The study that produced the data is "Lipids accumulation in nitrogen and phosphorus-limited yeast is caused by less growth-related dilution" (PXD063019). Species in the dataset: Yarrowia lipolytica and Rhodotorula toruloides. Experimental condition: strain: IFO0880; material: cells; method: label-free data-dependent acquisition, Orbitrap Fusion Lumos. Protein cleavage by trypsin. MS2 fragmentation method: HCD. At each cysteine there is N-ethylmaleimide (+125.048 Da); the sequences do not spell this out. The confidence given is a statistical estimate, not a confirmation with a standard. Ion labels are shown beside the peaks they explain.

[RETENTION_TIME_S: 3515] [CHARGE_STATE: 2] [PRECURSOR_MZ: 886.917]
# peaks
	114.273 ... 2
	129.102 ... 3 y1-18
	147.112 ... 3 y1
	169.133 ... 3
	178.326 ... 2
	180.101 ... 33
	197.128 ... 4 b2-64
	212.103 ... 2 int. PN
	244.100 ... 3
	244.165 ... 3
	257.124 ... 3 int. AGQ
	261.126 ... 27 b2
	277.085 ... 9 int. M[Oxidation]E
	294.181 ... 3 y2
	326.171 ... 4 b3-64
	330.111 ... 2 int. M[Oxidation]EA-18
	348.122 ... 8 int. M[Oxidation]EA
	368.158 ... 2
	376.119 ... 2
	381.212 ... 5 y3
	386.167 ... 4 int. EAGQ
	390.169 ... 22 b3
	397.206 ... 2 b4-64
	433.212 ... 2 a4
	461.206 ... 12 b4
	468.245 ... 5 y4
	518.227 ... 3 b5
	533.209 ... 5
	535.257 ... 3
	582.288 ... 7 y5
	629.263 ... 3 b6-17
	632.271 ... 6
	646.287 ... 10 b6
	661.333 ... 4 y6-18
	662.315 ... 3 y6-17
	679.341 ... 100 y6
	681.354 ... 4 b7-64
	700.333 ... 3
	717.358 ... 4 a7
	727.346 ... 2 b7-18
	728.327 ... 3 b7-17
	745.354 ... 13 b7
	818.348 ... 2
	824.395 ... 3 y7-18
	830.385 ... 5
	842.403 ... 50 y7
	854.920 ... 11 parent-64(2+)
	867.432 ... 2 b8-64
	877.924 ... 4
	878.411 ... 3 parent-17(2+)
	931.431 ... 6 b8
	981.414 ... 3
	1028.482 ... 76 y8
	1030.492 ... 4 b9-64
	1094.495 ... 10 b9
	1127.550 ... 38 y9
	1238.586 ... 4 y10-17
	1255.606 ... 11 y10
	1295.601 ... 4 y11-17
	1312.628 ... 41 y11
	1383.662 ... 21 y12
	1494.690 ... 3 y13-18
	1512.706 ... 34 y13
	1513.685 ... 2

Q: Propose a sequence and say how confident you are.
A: IM[Oxidation]EAGQVWYPNSSFK 99%